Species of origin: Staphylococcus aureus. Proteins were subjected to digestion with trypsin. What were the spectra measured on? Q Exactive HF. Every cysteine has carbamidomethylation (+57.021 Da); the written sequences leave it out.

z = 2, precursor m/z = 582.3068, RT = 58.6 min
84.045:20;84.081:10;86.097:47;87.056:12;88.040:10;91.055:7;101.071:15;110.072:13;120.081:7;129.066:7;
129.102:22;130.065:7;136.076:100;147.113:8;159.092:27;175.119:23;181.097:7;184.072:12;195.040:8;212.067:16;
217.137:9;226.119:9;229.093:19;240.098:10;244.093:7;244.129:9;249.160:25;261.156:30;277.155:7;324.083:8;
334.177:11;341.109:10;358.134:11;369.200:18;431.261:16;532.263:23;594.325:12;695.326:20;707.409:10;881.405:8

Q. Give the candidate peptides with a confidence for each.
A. NNEVLYGINK - 99%

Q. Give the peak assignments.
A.
147.113: y1
261.156: y2
431.261: y4
594.325: y5
707.409: y6
229.093: b2
358.134: b3
129.102: y1-H2O
244.129: y2-NH3
212.067: b2-NH3
341.109: b3-NH3
87.056: a1
244.093: NE internal
249.160: LY-CO internal
277.155: LY internal
334.177: LYG internal
84.045: immonium E-H2O
84.081: immonium K-NH3
86.097: immonium L/I
136.076: immonium Y

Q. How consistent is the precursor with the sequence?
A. The m/z calculates to 582.3064, so the error is +0.7 ppm.

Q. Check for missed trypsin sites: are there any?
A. Count: 0.